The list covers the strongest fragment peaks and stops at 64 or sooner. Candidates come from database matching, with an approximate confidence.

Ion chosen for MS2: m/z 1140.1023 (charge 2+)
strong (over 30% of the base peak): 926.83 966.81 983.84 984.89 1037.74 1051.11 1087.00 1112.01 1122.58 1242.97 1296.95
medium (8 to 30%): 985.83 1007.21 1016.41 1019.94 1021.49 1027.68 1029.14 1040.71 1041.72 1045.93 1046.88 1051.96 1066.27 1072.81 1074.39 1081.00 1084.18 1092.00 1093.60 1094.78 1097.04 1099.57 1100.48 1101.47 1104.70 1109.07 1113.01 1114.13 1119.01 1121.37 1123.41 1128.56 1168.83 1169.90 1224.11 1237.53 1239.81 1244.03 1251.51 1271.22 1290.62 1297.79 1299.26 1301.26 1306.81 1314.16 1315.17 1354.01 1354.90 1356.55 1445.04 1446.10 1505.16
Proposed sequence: QIFFEAVMAMQGPVESLLIR
Chance of being right: 90%
Modifications: none
Precursor error: +2.0 ppm
Explained intensity: 36%
Bonds covered: 6 of 19
Source protein: Glycosyltransferase (SELMODRAFT_167957, D8R4L5)
Protein's organism: Selaginella moellendorffii
Precursor neutral mass: 2278.190 Da
Peaks accounted for: 926.83 (y8+) | 966.81 (b8+) | 983.84 (y9+) | 984.89 (y9+ iso1) | 1037.74 (b9+) | 1112.01 (y10+) | 1113.01 (y10+ iso1) | 1168.83 (b10+) | 1242.97 (y11+) | 1244.03 (y11+ iso1) | 1296.95 (b11+) | 1297.79 (b11+ iso1) | 1445.04 (y13+) | 1446.10 (y13+ iso1)

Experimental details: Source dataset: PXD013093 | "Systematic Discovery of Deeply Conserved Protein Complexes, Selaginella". The biological source of the sample is Selaginella moellendorffii. Conditions of this sample: run type: fraction series; material: green tissue; extract: native protein extract, size exclusion chromatography; fraction: SEC fraction 26. The digest was prepared with trypsin. The peptides were measured on Orbitrap Fusion Lumos. The fragment scans are low resolution (about ±0.5 m/z).